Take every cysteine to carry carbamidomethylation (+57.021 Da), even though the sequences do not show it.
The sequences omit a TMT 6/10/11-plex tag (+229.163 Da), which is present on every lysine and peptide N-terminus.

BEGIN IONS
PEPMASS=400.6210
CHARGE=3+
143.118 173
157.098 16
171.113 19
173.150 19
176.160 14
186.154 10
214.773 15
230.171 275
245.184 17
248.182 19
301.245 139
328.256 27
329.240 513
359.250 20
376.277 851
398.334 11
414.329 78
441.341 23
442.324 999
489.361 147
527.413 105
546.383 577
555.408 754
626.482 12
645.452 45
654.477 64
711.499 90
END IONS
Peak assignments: b2 = 442.324 | y1 = 376.277 | b3 = 555.408 | y3 = 546.383 | b1 = 329.240 | intact tag = 230.171 | int(GL-28) = 143.118 | y2 = 489.361 | a1 = 301.245 | a3 = 527.413 | b5 = 711.499 | a2 = 414.329 | b4 = 654.477 | y4 = 645.452 | y1-17 = 359.250 | int(GL) = 171.113 | y2^2 = 245.184 | int(VG) = 157.098 | a4 = 626.482
Sequence: VLLVGLK (prob. 99%)
Molecular formula: C52[13C]8H108N10[15N]2O12; Intensity explained: 97%; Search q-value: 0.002; Source protein: SUMO-activating enzyme subunit 1 (SAE1, Q9UBE0); Location: 39-45; Precursor neutral mass: 1198.841 Da

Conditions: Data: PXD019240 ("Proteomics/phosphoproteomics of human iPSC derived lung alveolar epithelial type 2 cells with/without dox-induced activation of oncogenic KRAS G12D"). The biological material was derived from Homo sapiens. Sample details: strain: iPSC line with NKX2-1 GFP and SFTPC tdTomato reporters; material: iPSC-derived alveolar epithelial type 2 cells; genotype: doxycycline-inducible KRAS G12D in AAVS1; extract: whole proteome; tmt mix: doxycycline vs vehicle. Proteins were proteolysed with trypsin. Acquisition instrument: Q Exactive HF-X. Fragments with a clear isotope pattern were recalculated as singly charged ions.